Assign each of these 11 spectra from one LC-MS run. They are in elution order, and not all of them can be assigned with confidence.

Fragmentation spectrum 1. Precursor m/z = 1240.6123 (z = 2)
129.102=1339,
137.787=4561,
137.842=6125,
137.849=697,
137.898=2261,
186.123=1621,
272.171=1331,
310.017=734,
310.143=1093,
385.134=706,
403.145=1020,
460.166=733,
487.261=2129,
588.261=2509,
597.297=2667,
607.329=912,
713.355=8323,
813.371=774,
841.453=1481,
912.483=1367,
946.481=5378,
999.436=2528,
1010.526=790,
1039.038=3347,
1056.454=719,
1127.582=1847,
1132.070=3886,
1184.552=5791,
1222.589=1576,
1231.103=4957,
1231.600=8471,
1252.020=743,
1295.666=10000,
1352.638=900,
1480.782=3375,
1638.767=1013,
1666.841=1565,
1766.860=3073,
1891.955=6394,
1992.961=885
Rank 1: SEGEGKPQGEGKPASQAKPESQPR isolated at M+1
Probability: 99%
Modifications: none | Matched intensity: 82% | Source protein: Transcription elongation factor A protein-like 3 (TCEAL3, Q969E4) | Position in protein: 72-95
Assigned peaks:
ion	m/z
y2	272.171
y4	487.261
y6	713.355
y7	841.453
y8	912.483
y10	1127.582
y12	1295.666
y14	1480.782
y16	1666.841
y18	1891.955
y18++	946.481
y19++	1010.526
y20++	1039.038
y22++	1132.070
b4	403.145
b5	460.166
b6	588.261
b8	813.371
b10	999.436
b11	1056.454
b12	1184.552
b14	1352.638
b17	1638.767
b18	1766.860
b20	1992.961
b4-H2O	385.134
precursor-H2O++	1231.103
precursor-NH3++	1231.600
int. GK	186.123
int. PQGEGK	597.297

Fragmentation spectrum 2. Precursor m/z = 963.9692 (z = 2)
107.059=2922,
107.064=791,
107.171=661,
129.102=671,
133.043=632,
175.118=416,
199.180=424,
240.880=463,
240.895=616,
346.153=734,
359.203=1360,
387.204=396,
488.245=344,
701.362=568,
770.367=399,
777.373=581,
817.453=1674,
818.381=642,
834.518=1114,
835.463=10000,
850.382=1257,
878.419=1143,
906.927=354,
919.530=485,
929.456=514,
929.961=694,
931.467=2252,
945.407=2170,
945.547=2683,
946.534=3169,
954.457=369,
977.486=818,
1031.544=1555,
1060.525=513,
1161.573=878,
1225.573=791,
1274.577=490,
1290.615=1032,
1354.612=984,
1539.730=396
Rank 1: LLC(+57.02)GKETM(+15.99)VTSTTEPSR isolated at M+1
Probability: 99%
Modifications: carbamidomethylation on C3 and oxidation on M8 | Matched intensity: 36% | Source protein: Glucosidase 2 subunit beta (PRKCSH, P14314) | Position in protein: 483-499
Assigned peaks:
ion	m/z
y1	175.118
y3	359.203
y4	488.245
y7	777.373
y8	878.419
y9	977.486
y11	1225.573
y12	1354.612
y14	1539.730
y14++	770.367
y15++	850.382
y16++	906.927
b3	387.204
b6	701.362
y10-CH4SO	1060.525
y11-CH4SO	1161.573
y12-CH4SO	1290.615
y15-CH4SO++	818.381
a2	199.180
precursor-CH4SO++	931.467
precursor-H2O++	954.457
int. C(+57.02)GK	346.153
immonium C(cam)	133.043

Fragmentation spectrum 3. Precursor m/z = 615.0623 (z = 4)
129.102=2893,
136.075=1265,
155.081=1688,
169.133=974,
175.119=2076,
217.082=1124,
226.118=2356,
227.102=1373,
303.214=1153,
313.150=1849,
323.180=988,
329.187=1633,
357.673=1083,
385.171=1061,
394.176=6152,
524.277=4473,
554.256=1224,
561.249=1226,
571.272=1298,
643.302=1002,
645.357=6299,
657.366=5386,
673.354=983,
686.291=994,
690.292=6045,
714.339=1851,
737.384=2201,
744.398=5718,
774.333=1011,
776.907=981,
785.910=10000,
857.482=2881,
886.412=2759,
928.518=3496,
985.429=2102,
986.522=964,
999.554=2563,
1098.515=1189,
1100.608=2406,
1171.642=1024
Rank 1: TDKTDEPVPGASSATAALSPQEKR isolated at M+1
Probability: 99%
Modifications: none | Matched intensity: 75% | Source protein: Tensin-1 (TNS1, Q9HBL0) | Position in protein: 540-563
Assigned peaks:
ion	m/z
y1	175.119
y2	303.214
y5	657.366
y5++	329.187
y6	744.398
y7	857.482
y8	928.518
y9	999.554
y10	1100.608
y11	1171.642
y13++	673.354
y15++	737.384
y16++	785.910
y16+++	524.277
b2	217.082
b5	561.249
b6	690.292
b7++	394.176
b8	886.412
b13++	643.302
y16-H2O++	776.907
b7-H2O++	385.171
int. PG	155.081
int. PQ	226.118
int. EP	227.102
int. SPQ	313.150

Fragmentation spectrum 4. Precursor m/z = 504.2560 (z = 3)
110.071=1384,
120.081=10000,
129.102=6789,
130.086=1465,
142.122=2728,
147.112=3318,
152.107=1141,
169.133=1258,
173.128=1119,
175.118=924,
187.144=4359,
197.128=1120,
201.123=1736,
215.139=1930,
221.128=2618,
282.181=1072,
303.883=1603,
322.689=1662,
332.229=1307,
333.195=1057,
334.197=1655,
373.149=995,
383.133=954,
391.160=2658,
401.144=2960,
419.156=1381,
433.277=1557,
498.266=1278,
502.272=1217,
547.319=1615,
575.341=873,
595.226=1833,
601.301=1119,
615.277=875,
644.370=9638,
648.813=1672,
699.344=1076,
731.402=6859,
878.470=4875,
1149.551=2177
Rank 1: LTFD(-18.01)SSFSPNTGKK
Probability: 70%
Close rivals: LTFDS(-18.01)SFSPNTGKK - 10%; LTFDSS(-18.01)FSPNTGKK - 10%
The site of the modification is ambiguous.
Source protein: Non-selective voltage-gated ion channel VDAC1 (VDAC1, P21796) | Position in protein: 97-110
Assigned peaks (first sequence):
ion	m/z
y1	147.112
y3	332.229
y4	433.277
y5	547.319
y6	644.370
y6++	322.689
y7	731.402
y8	878.470
y11	1149.551
y12++	648.813
b2	215.139
y1-H2O	129.102
y1-NH3	130.086
b2-H2O	197.128
b6-H2O	615.277
a2	187.144
int. FD(-18.01)SS	419.156
int. PNTGK	498.266
immonium F	120.081

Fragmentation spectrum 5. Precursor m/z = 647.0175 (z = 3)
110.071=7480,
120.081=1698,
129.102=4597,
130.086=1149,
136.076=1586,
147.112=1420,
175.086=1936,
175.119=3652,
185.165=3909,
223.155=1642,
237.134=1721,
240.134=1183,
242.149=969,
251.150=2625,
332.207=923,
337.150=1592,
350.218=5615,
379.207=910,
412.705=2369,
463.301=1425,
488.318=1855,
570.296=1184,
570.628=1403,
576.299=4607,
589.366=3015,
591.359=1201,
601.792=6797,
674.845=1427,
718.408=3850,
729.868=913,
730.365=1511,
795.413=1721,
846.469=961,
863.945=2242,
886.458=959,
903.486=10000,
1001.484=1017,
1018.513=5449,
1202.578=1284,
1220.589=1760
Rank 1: LVHLQKW(+15.99)DGQETTLVR
Probability: 90%
Modifications: oxidation on W7 | Precursor mass error: -0.8 ppm | Matched intensity: 80% | Source protein: Fatty acid-binding protein, heart (FABP3, P05413) | Position in protein: 92-107
Assigned peaks:
ion	m/z
y1	175.119
y4	488.318
y5	589.366
y6	718.408
y7	846.469
y8	903.486
y9	1018.513
y10	1220.589
y11++	674.845
y13++	795.413
y14++	863.945
y14+++	576.299
b3	350.218
b4	463.301
b5	591.359
y8-NH3	886.458
y9-NH3	1001.484
y10-H2O	1202.578
y10-H2O++	601.792
y12-H2O++	729.868
y12-NH3++	730.365
b3-H2O	332.207
a2	185.165
int. HL-CO	223.155
int. VH	237.134
int. LQ	242.149
int. HL	251.150
int. HLQ	379.207
immonium H	110.071

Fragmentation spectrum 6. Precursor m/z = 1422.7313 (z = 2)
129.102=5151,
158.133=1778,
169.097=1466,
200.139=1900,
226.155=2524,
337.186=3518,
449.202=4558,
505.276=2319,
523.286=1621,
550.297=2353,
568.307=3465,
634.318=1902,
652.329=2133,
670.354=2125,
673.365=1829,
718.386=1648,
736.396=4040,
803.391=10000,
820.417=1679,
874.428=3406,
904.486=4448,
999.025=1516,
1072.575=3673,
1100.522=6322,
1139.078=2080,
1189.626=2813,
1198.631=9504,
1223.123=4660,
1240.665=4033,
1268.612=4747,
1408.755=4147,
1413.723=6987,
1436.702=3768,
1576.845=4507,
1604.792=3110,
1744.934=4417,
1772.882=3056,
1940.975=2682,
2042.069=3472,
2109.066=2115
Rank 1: EAAKPAPAPAPAPAPAPAPAPEAPKEPAFD
Probability: 90%
Modifications: none | Precursor mass error: -0.5 ppm | Matched intensity: 90% | Source protein: Myosin light chain 4 (MYL4, P12829) | Position in protein: 11-40
Assigned peaks:
ion	m/z
y4	449.202
y7	803.391
y8	874.428
y10	1100.522
y12	1268.612
y14	1436.702
y16	1604.792
y18	1772.882
y20	1940.975
y22	2109.066
y24++	1139.078
y26++	1223.123
b6	568.307
b8	736.396
b10	904.486
b12	1072.575
b14	1240.665
b16	1408.755
b18	1576.845
b20	1744.934
b23	2042.069
b26++	1198.631
b6-H2O	550.297
b8-H2O	718.386
b26-H2O++	1189.626
precursor-H2O++	1413.723
int. PA	169.097
int. AK	200.139
int. KP	226.155
int. PAPA	337.186
int. PAPAPA	505.276
int. PEAPK	523.286
int. PEAPKE	652.329
int. PKEPAF	670.354

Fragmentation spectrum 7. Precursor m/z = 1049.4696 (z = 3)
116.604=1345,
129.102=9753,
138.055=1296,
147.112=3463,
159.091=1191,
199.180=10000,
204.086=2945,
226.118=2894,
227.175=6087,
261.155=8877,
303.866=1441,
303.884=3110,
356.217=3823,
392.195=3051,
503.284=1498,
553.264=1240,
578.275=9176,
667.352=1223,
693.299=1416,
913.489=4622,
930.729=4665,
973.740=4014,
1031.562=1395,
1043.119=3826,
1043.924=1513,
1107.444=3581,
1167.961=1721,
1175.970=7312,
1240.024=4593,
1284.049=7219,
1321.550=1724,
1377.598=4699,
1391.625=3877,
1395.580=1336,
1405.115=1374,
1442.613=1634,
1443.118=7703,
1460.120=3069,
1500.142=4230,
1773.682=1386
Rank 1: LIEFYKHESC(+57.02)GQC(+57.02)TPC(+57.02)REGVDWMNK isolated at M+2
Probability: 99%
Modifications: carbamidomethylation on C10, carbamidomethylation on C13 and carbamidomethylation on C16 | Matched intensity: 71% | Source protein: NADH dehydrogenase [ubiquinone] flavoprotein 1, mitochondrial (NDUFV1, P49821) | Position in protein: 370-394
Assigned peaks:
ion	m/z
y1	147.112
y2	261.155
y3	392.195
y4	578.275
y5	693.299
y11	1391.625
y18++	1107.444
y19++	1175.970
y20++	1240.024
y21++	1321.550
b2	227.175
b3	356.217
b4	503.284
b21++	1284.049
b23++	1442.613
y1-H2O	129.102
b7-H2O	913.489
a2	199.180
precursor-NH3+++	1043.119
int. IEFY	553.264
immonium W	159.091
b23++ isotope	1443.118

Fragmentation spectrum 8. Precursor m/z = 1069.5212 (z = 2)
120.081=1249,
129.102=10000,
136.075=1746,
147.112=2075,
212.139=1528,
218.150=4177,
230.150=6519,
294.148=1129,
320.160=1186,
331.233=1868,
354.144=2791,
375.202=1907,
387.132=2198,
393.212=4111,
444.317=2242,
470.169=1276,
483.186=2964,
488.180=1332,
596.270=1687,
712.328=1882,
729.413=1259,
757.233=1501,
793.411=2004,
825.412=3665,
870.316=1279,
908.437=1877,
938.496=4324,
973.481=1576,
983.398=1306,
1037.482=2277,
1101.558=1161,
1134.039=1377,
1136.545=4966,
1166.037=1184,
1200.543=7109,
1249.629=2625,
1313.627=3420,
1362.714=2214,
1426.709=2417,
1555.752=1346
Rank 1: TKYW(+3.99)ELIYEDSM(+15.99)DLIAK
Probability: 90%
Modifications: oxidation to kynurenine on W4 and oxidation on M12 | Precursor mass error: -0.5 ppm | Matched intensity: 85% | Source protein: Citrate synthase, mitochondrial (CS, O75390) | Position in protein: 192-208
Assigned peaks:
ion	m/z
y1	147.112
y2	218.150
y3	331.233
y4	444.317
y7	793.411
y8	908.437
y9	1037.482
y10	1200.543
y11	1313.627
y12	1426.709
y13	1555.752
b2	230.150
b3	393.212
b5	712.328
b6	825.412
b7	938.496
b8	1101.558
y1-H2O	129.102
y7-CH4SO	729.413
y9-CH4SO	973.481
y10-CH4SO	1136.545
y11-CH4SO	1249.629
y12-CH4SO	1362.714
b2-H2O	212.139
b3-H2O	375.202
int. YW(+3.99)	354.144
int. YW(+3.99)E	483.186
int. YW(+3.99)EL	596.270
immonium Y	136.075

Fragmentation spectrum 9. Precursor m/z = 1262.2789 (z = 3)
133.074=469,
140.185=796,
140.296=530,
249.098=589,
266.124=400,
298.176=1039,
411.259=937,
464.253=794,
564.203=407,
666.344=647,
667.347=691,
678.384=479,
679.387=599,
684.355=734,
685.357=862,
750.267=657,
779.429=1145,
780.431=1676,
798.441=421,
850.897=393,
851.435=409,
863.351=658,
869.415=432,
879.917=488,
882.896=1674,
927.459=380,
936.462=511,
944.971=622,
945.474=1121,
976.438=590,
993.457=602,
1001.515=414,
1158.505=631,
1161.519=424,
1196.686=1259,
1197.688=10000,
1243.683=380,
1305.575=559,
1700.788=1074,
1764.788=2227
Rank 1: QHEADADLINAGKETVTILPGASFFSSDESFAM(+15.99)IR isolated at M+1
Probability: 60%
Assigned peaks:
ion	m/z
y7	869.415
y10	1158.505
y11	1305.575
y16	1764.788
y16++	882.896
b2	266.124
b9	993.457
y16-CH4SO	1700.788
y16-CH4SO++	850.897
b2-NH3	249.098
b5-NH3	564.203
b7-NH3	750.267
b8-NH3	863.351
b9-NH3	976.438
b11-NH3	1161.519
b18-H2O++	944.971
b19-H2O++	1001.515
b18-H2O++ isotope	945.474

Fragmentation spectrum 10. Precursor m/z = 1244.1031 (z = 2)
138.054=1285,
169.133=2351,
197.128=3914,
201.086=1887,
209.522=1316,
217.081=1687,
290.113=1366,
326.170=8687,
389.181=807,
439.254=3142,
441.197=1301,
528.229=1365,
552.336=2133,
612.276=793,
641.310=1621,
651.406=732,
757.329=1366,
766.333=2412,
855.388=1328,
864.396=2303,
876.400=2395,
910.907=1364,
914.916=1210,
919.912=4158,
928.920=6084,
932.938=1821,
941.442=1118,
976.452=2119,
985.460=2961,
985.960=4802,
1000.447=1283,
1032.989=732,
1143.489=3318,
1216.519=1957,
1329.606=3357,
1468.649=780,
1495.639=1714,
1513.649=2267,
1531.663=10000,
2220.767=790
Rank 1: SW(+15.99)VPHTFESELSDPVELLVAES
Probability: 40%
Assigned peaks:
ion	m/z
b2	290.113
b3	389.181
b8	1000.447
b10	1216.519
b11	1329.606
b13	1531.663
b13++	766.333
b15++	864.396
b16++	928.920
b17++	985.460
y2-H2O	217.081
b13-H2O	1513.649
b13-H2O++	757.329
b15-H2O++	855.388
b16-H2O++	919.912
b17-H2O++	976.452
b18-H2O++	1032.989
int. VP-CO	169.133
int. VP	197.128
int. AE	201.086
int. PVE	326.170
int. PVEL	439.254
int. DPVE	441.197
int. PVELL	552.336
int. PHTFE	612.276
int. PVELLV	651.406
b17++ isotope	985.960

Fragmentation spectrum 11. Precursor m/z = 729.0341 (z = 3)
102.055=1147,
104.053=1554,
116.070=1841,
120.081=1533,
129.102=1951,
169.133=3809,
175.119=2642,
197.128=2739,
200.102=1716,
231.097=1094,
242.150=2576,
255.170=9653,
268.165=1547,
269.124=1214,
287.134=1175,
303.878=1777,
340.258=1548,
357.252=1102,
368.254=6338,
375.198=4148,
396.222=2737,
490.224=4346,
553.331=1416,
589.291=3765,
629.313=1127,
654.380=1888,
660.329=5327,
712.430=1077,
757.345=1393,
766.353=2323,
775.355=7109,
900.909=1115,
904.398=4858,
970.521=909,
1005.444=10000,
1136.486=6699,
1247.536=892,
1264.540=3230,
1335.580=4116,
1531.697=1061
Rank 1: (+27.99)-ILLQGTPVAQMTEDAVDAER
Probability: 85%
Modifications: formylation on the N-terminus | Precursor mass error: +3.3 ppm | Matched intensity: 88% | Source protein: Complement C3 (C3, P01024) | Position in protein: 980-999
Assigned peaks:
ion	m/z
y1	175.119
y3	375.198
y4	490.224
y5	589.291
y6	660.329
y7	775.355
y8	904.398
y9	1005.444
y10	1136.486
y11	1264.540
y12	1335.580
y14	1531.697
y14++	766.353
b2	255.170
b3	368.254
b5	553.331
b6	654.380
y2-NH3	287.134
y7-H2O	757.345
y17-NH3++	900.909
a3	340.258
int. PV-CO	169.133
int. PV	197.128
int. AQ	200.102
int. TE	231.097
int. LQ	242.150
int. PVA	268.165
int. PVAQ	396.222
immonium E	102.055
immonium M	104.053

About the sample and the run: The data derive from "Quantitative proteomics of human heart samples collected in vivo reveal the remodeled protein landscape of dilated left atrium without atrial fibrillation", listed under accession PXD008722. The origin of the sample is Homo sapiens. Deep label-free proteomics of cardiac biopsies taken during mitral valve surgery from patients with mitral valve regurgitation and dilated left atrium but no atrial fibrillation, comparing right atrium, left atrium and left ventricle. These runs cover only right atrial biopsies from three individuals, each pre-fractionated into 12 high-pH fractions. Experimental condition: material: right atrium biopsy; clinical group: mitral valve regurgitation; fraction: 2. Digestion of the proteins employed trypsin. The measurements used Q Exactive as the mass spectrometer and HCD for fragmentation.